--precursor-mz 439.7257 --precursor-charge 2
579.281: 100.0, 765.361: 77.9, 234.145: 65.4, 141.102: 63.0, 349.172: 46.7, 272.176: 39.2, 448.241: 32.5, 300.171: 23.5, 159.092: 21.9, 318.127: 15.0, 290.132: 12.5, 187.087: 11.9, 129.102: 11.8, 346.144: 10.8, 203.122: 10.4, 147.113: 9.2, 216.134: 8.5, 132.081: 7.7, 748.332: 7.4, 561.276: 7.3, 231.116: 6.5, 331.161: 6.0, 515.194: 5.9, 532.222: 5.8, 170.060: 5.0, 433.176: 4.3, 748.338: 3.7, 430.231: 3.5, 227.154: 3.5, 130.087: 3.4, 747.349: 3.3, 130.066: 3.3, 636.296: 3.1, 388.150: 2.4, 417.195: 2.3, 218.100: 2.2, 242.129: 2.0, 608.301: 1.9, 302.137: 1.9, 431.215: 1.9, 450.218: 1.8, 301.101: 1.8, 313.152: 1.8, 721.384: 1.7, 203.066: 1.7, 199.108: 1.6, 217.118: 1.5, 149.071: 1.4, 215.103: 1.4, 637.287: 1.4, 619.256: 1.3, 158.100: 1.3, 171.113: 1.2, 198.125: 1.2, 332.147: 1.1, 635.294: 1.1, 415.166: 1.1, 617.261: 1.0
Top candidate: IWMVDSK (very strong, 99%)
Modified residues: none
Theoretical neutral mass: 877.4368 Da
Precursor mass error: +0.1 ppm
Intensity explained: 80%
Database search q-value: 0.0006
Measured neutral mass: 877.437 Da
Residues whose order the peaks leave open: none
Peak identities: y1-H2O (129.102), y1-NH3 (130.087), y1 (147.113), immonium W (159.092), int DS (203.066), int MV-CO (203.122), int VD (215.103), y2-H2O (216.134), y2-NH3 (217.118), int MV (231.116), y2 (234.145), a2 (272.176), int WM-CO (290.132), b2 (300.171), int VDS (302.137), int WM (318.127), y3-H2O (331.161), y3-NH3 (332.147), int MVD (346.144), y3 (349.172), int WMV (417.195), y4-H2O (430.231), b3 (431.215), int MVDS (433.176), y4 (448.241), int WMVD (532.222), y5-H2O (561.276), y5 (579.281), y6-H2O (747.349), y6-NH3 (748.332), y6 (765.361)

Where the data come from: Organisms in this study: Spodoptera frugiperda and Trichoplusia ni. The sample: strain: High Five; material: cells; extract: tryptic peptides, high pH reversed-phase prefractionated; method: MaxQuant Andromeda peak list, HCD FTMS. The proteins were cleaved with trypsin. The peak lists were processed by MaxQuant, which moves fragments of known charge to their 1+ m/z.